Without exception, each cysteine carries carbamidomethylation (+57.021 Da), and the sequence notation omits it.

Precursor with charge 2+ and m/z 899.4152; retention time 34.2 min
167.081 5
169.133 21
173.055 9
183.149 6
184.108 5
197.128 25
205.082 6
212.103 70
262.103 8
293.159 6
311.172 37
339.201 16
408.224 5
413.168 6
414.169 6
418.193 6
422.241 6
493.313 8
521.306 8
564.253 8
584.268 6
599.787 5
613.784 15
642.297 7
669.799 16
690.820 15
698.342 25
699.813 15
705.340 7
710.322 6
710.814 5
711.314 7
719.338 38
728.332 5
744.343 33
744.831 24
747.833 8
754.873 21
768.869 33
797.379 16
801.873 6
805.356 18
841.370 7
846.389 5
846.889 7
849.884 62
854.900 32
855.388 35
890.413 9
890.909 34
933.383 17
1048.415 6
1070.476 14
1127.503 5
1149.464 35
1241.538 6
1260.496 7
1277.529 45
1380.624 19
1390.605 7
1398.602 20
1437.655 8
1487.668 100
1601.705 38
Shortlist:
#1 VPNPLQTDRDEDGVGDA (0.99)
Molecular formula: C73H116N22O31
Calculated monoisotopic mass: 1796.8177 Da
Intensity explained: 74%
Assigned peaks:
a2: 169.13
internal DG: 173.06
internal PN-CO: 184.11
b2: 197.13
y2: 205.08
internal PN: 212.10
y3: 262.10
b3-H2O: 293.16
b3: 311.17
internal PLQ: 339.20
b4: 408.22
y5: 418.19
internal PNPL: 422.24
a5: 493.31
b5: 521.31
b12^2+: 690.82
b13-H2O^2+: 710.32
b13-NH3^2+: 710.81
b13-NH3^2+ iso1: 711.31
b13^2+: 719.34
y14^2+: 744.34
b14^2+: 768.87
b15^2+: 797.38
y16-NH3^2+: 841.37
b16-NH3^2+: 846.39
b16-NH3^2+ iso1: 846.89
y16^2+: 849.88
b16^2+: 854.90
precursor-H2O^2+: 890.41
precursor-NH3^2+: 890.91
y9: 933.38
y10: 1048.42
y11: 1149.46
y12-NH3: 1260.50
y12: 1277.53
b12: 1380.62
y13: 1390.61
b13: 1437.66
y14: 1487.67
y15: 1601.71

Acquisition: The specimen is from Homo sapiens. Peptides were fragmented with HCD.